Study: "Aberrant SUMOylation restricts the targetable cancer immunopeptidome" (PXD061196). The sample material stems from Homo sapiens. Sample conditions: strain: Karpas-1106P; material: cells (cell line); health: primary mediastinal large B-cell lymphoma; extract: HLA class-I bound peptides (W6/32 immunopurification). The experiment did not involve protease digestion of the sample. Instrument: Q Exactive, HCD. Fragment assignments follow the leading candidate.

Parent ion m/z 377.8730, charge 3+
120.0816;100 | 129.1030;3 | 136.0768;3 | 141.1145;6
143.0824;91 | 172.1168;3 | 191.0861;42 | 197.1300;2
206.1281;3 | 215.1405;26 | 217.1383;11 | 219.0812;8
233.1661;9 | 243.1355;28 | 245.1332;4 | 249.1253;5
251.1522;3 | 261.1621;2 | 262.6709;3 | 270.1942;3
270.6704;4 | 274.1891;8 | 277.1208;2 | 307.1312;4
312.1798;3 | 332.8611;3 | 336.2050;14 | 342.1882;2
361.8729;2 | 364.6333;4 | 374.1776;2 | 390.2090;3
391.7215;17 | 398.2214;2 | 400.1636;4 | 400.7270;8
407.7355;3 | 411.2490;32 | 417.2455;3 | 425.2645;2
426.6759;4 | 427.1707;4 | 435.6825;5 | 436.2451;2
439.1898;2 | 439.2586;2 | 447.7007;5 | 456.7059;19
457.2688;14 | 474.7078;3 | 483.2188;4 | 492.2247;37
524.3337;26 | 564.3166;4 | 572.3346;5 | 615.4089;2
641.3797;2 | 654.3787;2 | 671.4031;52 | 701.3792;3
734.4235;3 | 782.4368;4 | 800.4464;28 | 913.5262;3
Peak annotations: 274.1891 -> y2 +RV; 411.2490 -> y3 +H; 206.1281 -> y3(2+); 524.3337 -> y4 +L; 262.6709 -> y4(2+); 671.4031 -> y5 +F; 336.2050 -> y5(2+); 800.4464 -> y6 +E; 400.7270 -> y6(2+); 913.5262 -> y7 +L; 457.2688 -> y7(2+); 219.0812 -> b2 +SM; 654.3787 -> y5-NH3; 782.4368 -> y6-H2O; 391.7215 -> y6-H2O(2+); 191.0861 -> a2; 215.1405 -> internal LE-CO; 217.1383 -> internal ML-CO; 233.1661 -> internal FL-CO; 243.1355 -> internal LE; 245.1332 -> internal ML; 249.1253 -> internal EF-CO; 251.1522 -> internal LH; 261.1621 -> internal FL; 277.1208 -> internal EF; 374.1776 -> internal MLE; 398.2214 -> internal FLH; 120.0816 -> F immonium
Call: SMLEFLHRV (99%)
Molecular formula: C51H82N14O13S; Precursor mass error: +5.8 ppm; Bonds covered: 6 of 8; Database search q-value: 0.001; Neutral mass: 1130.597 Da; Residues whose order the peaks leave open: S1-M2, R8-V9